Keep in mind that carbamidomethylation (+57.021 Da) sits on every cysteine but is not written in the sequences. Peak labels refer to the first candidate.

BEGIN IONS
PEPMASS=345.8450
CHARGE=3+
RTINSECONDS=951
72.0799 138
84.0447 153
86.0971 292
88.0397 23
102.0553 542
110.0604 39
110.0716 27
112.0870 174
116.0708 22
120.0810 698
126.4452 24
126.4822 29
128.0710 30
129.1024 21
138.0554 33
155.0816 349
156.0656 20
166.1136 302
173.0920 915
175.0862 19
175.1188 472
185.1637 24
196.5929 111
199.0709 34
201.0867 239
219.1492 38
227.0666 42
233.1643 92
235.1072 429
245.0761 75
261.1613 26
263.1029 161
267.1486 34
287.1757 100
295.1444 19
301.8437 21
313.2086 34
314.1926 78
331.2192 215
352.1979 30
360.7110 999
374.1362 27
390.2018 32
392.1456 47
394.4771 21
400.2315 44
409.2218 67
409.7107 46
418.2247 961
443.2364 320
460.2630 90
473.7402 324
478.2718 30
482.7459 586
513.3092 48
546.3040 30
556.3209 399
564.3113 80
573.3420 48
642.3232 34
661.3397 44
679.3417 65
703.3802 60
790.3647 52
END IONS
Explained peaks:
360.71 y5++
418.22 y6++
173.09 a2+
120.08 imm F
482.75 y7++
102.06 imm E
175.12 y1+
235.11 int DF-CO
556.32 y4-NH3+
473.74 y7-H2O++
443.24 y3-NH3+
166.11 y2++
86.10 imm L/I
201.09 b2+
331.22 y2+
112.09 imm R-NH3
263.10 int DF
84.04 imm E-H2O
287.18 y4++
233.16 int FL-CO
460.26 y3+
314.19 y2-NH3+
245.08 int ED
409.22 y6-H2O++
573.34 y4+
392.15 int EDF
409.71 y6-NH3++
227.07 int ED-H2O
313.21 y2-H2O+
390.20 int FLE
546.30 int FLER
352.20 y5-NH3++
374.14 int EDF-H2O
261.16 int FL
88.04 imm D
Leading candidate: AEDFLERR
Confidence in the match: secure, 99%
Mods: none
Theoretical neutral mass: 1034.5145 Da
Mass error: -1.3 ppm
Intensity explained: 86%
Bond coverage: 7 of 7
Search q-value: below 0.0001
Organism: Sordaria macrospora

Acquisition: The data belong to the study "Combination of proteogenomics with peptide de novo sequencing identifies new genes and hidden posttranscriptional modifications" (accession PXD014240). Sample origin: Sordaria macrospora. Digestion of the proteins employed trypsin.